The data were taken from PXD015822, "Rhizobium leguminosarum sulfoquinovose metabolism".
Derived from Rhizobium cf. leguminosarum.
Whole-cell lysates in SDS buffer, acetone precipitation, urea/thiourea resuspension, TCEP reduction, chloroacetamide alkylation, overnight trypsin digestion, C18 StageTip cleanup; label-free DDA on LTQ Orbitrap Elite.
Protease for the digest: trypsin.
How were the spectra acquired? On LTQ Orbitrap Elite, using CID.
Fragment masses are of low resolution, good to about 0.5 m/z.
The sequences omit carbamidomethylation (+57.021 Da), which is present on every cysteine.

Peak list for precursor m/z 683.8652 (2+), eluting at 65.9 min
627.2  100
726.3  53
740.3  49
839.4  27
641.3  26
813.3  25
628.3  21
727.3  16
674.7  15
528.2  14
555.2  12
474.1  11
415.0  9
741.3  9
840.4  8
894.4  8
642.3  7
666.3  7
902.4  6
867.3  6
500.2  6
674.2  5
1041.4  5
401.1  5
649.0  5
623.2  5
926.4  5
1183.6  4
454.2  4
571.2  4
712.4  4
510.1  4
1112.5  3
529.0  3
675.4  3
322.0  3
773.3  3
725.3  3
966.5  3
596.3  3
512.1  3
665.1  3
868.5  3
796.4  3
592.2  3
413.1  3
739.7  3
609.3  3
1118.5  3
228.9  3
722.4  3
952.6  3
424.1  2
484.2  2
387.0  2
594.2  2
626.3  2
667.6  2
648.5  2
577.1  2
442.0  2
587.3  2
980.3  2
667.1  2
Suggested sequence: IDADLIVPEPER
Assignment confidence: 99%
Theoretical neutral mass: 1365.7140 Da; Precursor error: +1.4 ppm; Explained intensity: 70%; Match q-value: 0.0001
Ion assignments: 387.0 a4, 401.1 y3, 415.0 b4, 500.2 a5, 510.1 b5-H2O, 512.1 y4-H2O, 528.2 b5, 529.0 b5 iso1, 609.3 y5-H2O, 623.2 b6-H2O, 627.2 y5, 628.3 y5 iso1, 641.3 b6, 642.3 b6 iso1, 674.7 p-H2O²⁺, 712.4 a7, 722.4 b7-H2O, 726.3 y6, 727.3 y6 iso1, 740.3 b7, 741.3 b7 iso1, 839.4 y7, 840.4 y7 iso1, 952.6 y8, 966.5 b9